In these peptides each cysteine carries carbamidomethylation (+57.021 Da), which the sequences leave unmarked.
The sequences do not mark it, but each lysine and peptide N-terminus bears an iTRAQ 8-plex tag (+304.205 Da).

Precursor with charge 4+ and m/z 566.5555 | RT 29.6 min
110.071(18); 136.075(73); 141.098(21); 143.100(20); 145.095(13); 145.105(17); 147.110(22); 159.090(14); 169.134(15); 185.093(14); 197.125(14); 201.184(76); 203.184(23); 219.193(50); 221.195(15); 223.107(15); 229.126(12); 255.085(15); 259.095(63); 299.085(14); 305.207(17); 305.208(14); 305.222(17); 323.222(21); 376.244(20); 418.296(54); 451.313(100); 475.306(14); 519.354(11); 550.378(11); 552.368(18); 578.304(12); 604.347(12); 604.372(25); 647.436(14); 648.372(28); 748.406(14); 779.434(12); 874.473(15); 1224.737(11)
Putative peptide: LTEMNSISVYSSPVK
Conf.: fairly high
Molecular formula: C86[13C]14H167N23[15N]2O31S; Calculated monoisotopic mass: 2262.2391 Da; Precursor error: -20.4 ppm; Explained intensity: 29%; Backbone bonds with an ion: 6 of 14; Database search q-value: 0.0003; Protein match: protein disulfide-isomerase (Ahy_A07g037335, A0A444Y916); Residues: 300-314; Organism: Arachis hypogaea; Precursor neutral mass: 2262.193 Da; Stretches of unproven order: E3-M4, N5-S12
Interpreted peaks: 136.075 Y immonium, 418.296 b1, 451.313 y1, 519.354 b2, 550.378 y2, 647.436 y3, 779.434 b4

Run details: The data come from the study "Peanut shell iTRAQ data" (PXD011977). The sample material stems from Arachis hypogaea. Experimental condition: run type: fraction series; material: shell; extract: high-pH reversed-phase peptide fraction; itraq channels: mixed treatment conditions. The protein sample was treated with trypsin for digestion. Analysis was carried out on TripleTOF 5600.